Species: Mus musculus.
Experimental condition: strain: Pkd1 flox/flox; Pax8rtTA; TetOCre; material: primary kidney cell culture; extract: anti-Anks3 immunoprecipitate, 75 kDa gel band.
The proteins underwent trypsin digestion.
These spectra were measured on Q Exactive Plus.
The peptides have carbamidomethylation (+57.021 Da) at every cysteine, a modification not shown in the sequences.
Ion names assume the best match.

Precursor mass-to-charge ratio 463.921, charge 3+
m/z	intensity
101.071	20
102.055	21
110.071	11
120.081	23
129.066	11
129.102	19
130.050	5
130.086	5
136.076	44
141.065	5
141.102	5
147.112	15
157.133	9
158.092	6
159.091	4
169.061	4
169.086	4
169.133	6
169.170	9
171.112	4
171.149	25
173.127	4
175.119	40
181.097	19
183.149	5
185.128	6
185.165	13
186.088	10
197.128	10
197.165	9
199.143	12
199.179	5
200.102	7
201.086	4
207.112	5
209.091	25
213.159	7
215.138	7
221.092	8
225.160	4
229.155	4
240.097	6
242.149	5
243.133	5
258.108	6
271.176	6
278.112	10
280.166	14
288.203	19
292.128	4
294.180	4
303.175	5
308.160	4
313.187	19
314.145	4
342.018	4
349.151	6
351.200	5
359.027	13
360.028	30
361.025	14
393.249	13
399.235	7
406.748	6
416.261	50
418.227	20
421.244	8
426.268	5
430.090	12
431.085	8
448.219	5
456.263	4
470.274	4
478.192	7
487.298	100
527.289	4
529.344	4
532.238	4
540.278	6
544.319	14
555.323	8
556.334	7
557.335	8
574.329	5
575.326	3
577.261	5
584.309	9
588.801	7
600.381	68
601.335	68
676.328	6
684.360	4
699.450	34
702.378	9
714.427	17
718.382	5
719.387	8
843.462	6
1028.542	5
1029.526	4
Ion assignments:
y1: 175.119
y2: 288.203
y3: 416.261
y4: 544.319
y5: 601.335
y6: 714.427
y7: 843.462
y10: 1028.542
b2: 199.143
b7: 676.328
y1-17: 158.092
y2-17: 271.176
y3-17: 399.235
y4-17: 527.289
y5-17: 584.309
a2: 171.149
int GGA: 186.088
int GAE-18: 240.097
int GAE: 258.108
int YGG: 278.112
int GQQ: 314.145
int YGGA: 349.151
immonium Q: 101.071
immonium E: 102.055
immonium Y: 136.076
ID: VVYGGAEIGQQIR, probability 99%
Modified residues: none | Elemental formula: C61H100N18O19 | Monoisotopic mass: 1388.7412 Da | Bonds covered: 9 of 12 | From protein: ATP-dependent RNA helicase DDX3X (Ddx3x, Q62167) | Precursor neutral mass: 1388.741 Da